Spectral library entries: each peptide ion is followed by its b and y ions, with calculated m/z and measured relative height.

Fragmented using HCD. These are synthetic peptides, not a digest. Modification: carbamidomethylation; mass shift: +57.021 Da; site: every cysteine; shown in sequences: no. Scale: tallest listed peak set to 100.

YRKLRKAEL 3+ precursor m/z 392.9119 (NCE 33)
132.102 ... 38 y1
320.172 ... 5 b2
359.230 ... 13 b5++
423.277 ... 28 b6++
448.267 ... 5 b3
458.796 ... 21 b7++
523.317 ... 100 b8++
561.351 ... 2 b4
616.378 ... 4 y5
717.452 ... 3 b5

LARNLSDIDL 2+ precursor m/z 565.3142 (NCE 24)
132.102 ... 19 y1
185.128 ... 2 b2
247.129 ... 73 y2
341.230 ... 3 b3
360.213 ... 5 y3
385.711 ... 25 b7++
442.253 ... 11 b8++
455.272 ... 3 b4
475.240 ... 1 y4
499.767 ... 94 b9++
562.272 ... 3 y5
568.357 ... 18 b5
655.389 ... 17 b6
770.416 ... 82 b7
883.500 ... 100 b8
945.500 ... 3 y8
998.527 ... 57 b9
1016.537 ... 3 y9

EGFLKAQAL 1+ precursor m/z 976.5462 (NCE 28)
187.071 ... 7 b2
334.140 ... 74 b3
447.224 ... 29 b4
530.330 ... 39 y5
575.319 ... 25 b5
643.414 ... 13 y6
646.356 ... 100 b6
774.414 ... 67 b7
845.452 ... 67 b8

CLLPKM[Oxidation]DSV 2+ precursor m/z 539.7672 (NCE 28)
118.086 ... 6 y1
205.118 ... 5 y2
274.122 ... 88 b2
346.668 ... 2 y6++
387.206 ... 38 b3
403.210 ... 4 y7++
437.712 ... 3 b7++
467.181 ... 3 y4
481.228 ... 4 b8++
595.276 ... 6 y5
692.328 ... 100 y6
759.389 ... 2 b6
805.412 ... 48 y7
874.416 ... 4 b7
961.448 ... 6 b8

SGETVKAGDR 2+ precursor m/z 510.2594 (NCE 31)
175.119 ... 75 y1
274.103 ... 25 b3
347.167 ... 25 y3
373.711 ... 38 y7++
375.151 ... 25 b4
418.204 ... 62 y4
438.233 ... 25 y8++
466.743 ... 25 y9++
546.299 ... 100 y5
645.368 ... 38 y6
746.416 ... 25 y7

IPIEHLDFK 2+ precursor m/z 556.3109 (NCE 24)
147.113 ... 3 y1
211.144 ... 7 b2
294.181 ... 32 y2
324.228 ... 1 b3
409.208 ... 1 y3
451.243 ... 3 y7++
453.271 ... 2 b4
499.769 ... 100 y8++
522.292 ... 2 y4
590.330 ... 2 b5
659.351 ... 4 y5
703.414 ... 1 b6
788.394 ... 7 y6
818.441 ... 21 b7
901.478 ... 11 y7
965.509 ... 2 b8
998.531 ... 10 y8

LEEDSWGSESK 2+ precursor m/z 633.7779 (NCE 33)
147.113 ... 46 y1
234.145 ... 29 y2
243.134 ... 100 b2
363.187 ... 9 y3
372.177 ... 9 b3
450.219 ... 20 y4
487.203 ... 5 b4
507.241 ... 85 y5
693.320 ... 32 y6
780.352 ... 40 y7
895.379 ... 43 y8
1024.422 ... 92 y9
1153.464 ... 26 y10

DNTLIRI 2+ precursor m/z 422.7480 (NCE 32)
132.102 ... 3 y1
230.077 ... 25 b2
257.689 ... 3 y4++
288.203 ... 48 y2
331.125 ... 8 b3
401.287 ... 100 y3
514.371 ... 54 y4
615.419 ... 54 y5